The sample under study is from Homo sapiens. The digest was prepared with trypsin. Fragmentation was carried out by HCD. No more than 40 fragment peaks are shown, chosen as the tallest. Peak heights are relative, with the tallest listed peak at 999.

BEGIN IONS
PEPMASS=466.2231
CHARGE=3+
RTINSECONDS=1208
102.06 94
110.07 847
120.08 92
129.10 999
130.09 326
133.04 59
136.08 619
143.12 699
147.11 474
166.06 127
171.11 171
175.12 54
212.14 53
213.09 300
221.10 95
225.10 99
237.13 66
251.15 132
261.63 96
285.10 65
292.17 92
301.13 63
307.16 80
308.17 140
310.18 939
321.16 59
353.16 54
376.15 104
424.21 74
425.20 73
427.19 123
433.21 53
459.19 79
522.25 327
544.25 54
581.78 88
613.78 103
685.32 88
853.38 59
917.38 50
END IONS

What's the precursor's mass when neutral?
A neutral mass of 1395.647 Da follows from (m/z − 1.00728) × 3.

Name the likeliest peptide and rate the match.
AVHM[Oxidation]KEYPDYK [high, 99%]

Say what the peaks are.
{"imm E": 102.06, "imm H": 110.07, "y_1-H2O": 129.10, "y_1-NH3": 130.09, "imm Y": 136.08, "a_2": 143.12, "y_1": 147.11, "b_2": 171.11, "internal PD": 213.09, "internal VH": 237.13, "y_4(2+)": 261.63, "internal HM[Oxidation]": 285.10, "y_2-H2O": 292.17, "b_3": 308.17, "y_2": 310.18, "internal YPD": 376.15, "y_3": 425.20, "y_4": 522.25, "b_9(2+)": 544.25, "y_9-CH4SO(2+)": 581.78, "y_9(2+)": 613.78, "y_5": 685.32}

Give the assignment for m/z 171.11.
The identity of the m/z 171.11 peak is b_2: the first 2 residues (AV), charge 1+.